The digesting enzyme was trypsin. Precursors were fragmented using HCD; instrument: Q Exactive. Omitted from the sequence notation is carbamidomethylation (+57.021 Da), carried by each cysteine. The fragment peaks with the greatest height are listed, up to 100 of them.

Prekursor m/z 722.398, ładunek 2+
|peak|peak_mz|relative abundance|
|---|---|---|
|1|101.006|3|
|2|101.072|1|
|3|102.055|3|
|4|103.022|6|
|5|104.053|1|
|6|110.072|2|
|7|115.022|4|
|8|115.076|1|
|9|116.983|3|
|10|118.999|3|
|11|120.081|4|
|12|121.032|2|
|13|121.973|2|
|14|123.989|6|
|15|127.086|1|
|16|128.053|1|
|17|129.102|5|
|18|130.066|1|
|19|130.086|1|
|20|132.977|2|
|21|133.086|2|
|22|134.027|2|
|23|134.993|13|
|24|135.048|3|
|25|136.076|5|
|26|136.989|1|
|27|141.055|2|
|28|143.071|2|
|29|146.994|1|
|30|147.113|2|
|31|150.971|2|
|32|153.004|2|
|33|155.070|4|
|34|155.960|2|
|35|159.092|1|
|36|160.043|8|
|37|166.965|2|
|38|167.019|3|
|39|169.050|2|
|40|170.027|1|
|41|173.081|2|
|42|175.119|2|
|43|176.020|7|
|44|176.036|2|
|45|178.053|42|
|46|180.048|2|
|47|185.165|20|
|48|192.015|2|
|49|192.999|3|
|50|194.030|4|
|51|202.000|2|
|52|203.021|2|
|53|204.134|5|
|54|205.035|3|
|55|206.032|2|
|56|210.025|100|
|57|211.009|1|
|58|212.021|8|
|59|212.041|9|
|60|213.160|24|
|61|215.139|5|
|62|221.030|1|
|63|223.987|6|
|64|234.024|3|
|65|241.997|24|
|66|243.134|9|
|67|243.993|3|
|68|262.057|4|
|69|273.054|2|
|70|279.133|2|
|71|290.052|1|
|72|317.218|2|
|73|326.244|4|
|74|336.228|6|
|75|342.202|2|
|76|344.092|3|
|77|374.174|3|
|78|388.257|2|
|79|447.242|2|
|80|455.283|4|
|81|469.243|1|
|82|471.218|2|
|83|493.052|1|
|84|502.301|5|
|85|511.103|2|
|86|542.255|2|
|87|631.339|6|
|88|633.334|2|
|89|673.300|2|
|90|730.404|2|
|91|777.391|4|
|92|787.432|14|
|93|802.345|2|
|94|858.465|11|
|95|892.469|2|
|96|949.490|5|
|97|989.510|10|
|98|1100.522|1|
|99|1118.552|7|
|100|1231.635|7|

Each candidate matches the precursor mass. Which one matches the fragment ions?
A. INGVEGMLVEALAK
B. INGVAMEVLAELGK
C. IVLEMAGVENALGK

It's C: IVLEMAGVENALGK. Ion matches (b and y): 1 for A, 3 for B and 15 for C.

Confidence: almost certain
Labelled peaks: 213.160 -> b2 | 185.165 -> a2 | 787.432 -> y8 | 858.465 -> y9 | 989.510 -> y10 | 1231.635 -> y12 | 1118.552 -> y11 | 631.339 -> y6 | 129.102 -> y1-H2O | 204.134 -> y2 | 502.301 -> y5 | 455.283 -> b4 | 326.244 -> b3 | 374.174 -> internal-LEM | 102.055 -> E immonium | 317.218 -> y3 | 730.404 -> y7 | 342.202 -> internal-VLE | 147.113 -> y1 | 388.257 -> y4 | 130.086 -> y1-NH3 | 104.053 -> M immonium